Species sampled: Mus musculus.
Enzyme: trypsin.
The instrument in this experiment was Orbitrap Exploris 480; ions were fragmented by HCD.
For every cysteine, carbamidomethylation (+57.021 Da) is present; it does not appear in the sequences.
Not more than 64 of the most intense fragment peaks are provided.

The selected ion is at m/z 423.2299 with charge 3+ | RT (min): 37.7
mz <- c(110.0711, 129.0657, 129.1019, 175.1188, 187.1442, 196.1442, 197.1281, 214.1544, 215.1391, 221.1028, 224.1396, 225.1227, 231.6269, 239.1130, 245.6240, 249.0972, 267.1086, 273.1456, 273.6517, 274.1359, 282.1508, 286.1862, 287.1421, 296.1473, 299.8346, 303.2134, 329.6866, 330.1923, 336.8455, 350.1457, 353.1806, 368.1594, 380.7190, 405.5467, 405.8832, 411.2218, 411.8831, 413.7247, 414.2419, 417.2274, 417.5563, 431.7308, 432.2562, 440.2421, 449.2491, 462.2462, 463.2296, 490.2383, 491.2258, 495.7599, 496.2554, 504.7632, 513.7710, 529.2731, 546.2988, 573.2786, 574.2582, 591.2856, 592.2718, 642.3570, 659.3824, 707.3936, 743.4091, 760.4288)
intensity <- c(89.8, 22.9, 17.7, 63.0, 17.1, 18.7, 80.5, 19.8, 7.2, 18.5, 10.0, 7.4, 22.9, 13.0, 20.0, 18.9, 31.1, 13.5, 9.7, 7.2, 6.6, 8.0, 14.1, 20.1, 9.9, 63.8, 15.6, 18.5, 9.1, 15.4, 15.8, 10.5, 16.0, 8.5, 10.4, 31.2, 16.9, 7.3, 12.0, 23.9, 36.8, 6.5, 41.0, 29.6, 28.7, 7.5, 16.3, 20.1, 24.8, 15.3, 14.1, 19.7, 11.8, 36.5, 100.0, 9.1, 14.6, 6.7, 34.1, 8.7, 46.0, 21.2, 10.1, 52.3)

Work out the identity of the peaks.
* 110.0711 = Imm-H
* 175.1188 = y1
* 187.1442 = TL-CO internal
* 197.1281 = TL-H2O internal
* 214.1544 = a2
* 215.1391 = TL internal
* 221.1028 = HT-H2O internal
* 224.1396 = b2-H2O
* 225.1227 = b2-NH3
* 239.1130 = HT internal
* 245.6240 = b4-H2O^2
* 249.0972 = EH-H2O internal
* 267.1086 = EH internal
* 273.6517 = y4^2
* 286.1862 = y2-NH3
* 296.1473 = b5-H2O^2
* 299.8346 = y7^3
* 303.2134 = y2
* 330.1923 = y5^2
* 353.1806 = b3-H2O
* 380.7190 = y6^2
* 414.2419 = y3-H2O
* 417.2274 = precursor-H2O^3
* 417.5563 = precursor-NH3^3
* 432.2562 = y3
* 440.2421 = y7-H2O^2
* 449.2491 = y7^2
* 490.2383 = b4-H2O
* 491.2258 = b4-NH3
* 504.7632 = y8-H2O^2
* 513.7710 = y8^2
* 529.2731 = y4-NH3
* 546.2988 = y4
* 591.2856 = b5-H2O
* 592.2718 = b5-NH3
* 642.3570 = y5-NH3
* 659.3824 = y5
* 743.4091 = y6-NH3
* 760.4288 = y6

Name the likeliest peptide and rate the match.
QIEHTLNEKR
Estimated confidence: 99%
Alternatives: none close